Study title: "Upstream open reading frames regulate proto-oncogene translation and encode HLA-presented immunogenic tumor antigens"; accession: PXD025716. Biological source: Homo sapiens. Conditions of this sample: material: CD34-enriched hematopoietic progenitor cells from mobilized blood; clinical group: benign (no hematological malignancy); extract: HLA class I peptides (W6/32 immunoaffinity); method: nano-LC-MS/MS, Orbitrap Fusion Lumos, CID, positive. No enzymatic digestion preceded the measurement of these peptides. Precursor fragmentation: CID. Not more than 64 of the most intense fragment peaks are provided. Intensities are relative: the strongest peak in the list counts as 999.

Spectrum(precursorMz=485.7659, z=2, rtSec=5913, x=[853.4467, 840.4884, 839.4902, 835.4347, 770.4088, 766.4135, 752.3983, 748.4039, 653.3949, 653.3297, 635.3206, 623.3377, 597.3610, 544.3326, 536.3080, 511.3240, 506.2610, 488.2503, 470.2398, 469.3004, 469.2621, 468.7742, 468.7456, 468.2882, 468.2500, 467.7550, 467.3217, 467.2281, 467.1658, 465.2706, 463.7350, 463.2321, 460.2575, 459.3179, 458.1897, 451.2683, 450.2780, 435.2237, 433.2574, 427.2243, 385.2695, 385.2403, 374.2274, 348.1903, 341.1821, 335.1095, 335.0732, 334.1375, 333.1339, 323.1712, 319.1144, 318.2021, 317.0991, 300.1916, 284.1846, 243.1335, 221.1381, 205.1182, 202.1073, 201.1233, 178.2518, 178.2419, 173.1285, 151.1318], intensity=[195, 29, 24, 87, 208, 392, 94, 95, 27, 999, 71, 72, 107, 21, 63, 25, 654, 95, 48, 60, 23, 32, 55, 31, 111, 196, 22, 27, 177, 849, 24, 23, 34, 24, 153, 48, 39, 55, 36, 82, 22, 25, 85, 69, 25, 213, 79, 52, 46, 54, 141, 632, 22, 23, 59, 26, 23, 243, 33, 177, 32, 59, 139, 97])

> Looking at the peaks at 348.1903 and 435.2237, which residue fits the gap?
That is a gap of 87.0334, so it matches serine (S) (residue mass 87.0320).

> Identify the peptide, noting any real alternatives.
SIFSAFLSV (99%)

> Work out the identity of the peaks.
y2	205.1182
y3	318.2021
y4	465.2706
y5	536.3080
y6	623.3377
y7	770.4088
b2	201.1233
b3	348.1903
b4	435.2237
b5	506.2610
b6	653.3297
b7	766.4135
b8	853.4467
y3-H2O	300.1916
y7-H2O	752.3983
b5-H2O	488.2503
b6-H2O	635.3206
b7-H2O	748.4039
b8-H2O	835.4347
a2	173.1285

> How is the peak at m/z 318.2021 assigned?
At m/z 318.2021 the ion is y3, which denotes the last 3 residues (LSV), charge 1+.